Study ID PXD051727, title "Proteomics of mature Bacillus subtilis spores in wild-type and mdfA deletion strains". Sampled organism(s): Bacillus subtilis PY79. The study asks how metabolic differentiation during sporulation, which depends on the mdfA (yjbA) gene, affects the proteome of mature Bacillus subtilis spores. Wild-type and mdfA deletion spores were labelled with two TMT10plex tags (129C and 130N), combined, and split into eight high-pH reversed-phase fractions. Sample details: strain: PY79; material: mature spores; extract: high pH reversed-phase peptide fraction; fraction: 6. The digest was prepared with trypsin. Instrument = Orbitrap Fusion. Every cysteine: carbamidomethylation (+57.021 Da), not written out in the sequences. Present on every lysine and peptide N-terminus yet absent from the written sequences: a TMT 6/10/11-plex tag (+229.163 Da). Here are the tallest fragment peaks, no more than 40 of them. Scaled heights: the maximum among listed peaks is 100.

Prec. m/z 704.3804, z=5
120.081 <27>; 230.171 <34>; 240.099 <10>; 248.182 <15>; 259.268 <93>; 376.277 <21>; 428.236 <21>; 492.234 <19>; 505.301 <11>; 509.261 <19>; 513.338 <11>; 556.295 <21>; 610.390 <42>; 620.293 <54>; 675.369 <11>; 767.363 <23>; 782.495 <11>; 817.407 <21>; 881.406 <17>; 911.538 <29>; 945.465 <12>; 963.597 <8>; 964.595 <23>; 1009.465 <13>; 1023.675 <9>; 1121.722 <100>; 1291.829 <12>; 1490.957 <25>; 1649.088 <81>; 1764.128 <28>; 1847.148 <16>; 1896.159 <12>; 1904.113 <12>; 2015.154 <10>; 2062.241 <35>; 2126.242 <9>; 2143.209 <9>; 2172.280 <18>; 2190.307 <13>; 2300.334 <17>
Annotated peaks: 376.277 is y1, 513.338 is y2, 610.390 is y3, 1121.722 is y6, 1291.829 is y8, 1649.088 is y9, 492.234 is b2, 620.293 is b3, 767.363 is b4, 881.406 is b5, 1009.465 is b6, 428.236 is b2-CH4SO, 556.295 is b3-CH4SO, 817.407 is b5-CH4SO, 945.465 is b6-CH4SO, 120.081 is Imm-F, 230.171 is intact tag
Sequence: M(ox)DQFNQQQQSQM(ox)NKGIPGKPHK, probability 0.99
Formula: C140[13C]16H253N39[15N]4O44S2 | Monoisotopic mass: 3516.8741 Da | Bond coverage: 11 of 21 | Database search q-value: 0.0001 | From protein: Spore coat protein F-like protein YhcQ (yhcQ, P54601) | Protein positions: 1-22 | Species: Bacillus subtilis | Neutral mass: 3516.866 Da | Order taken from the database: M1-D2, Q7-N13, G15-I16, P17-K19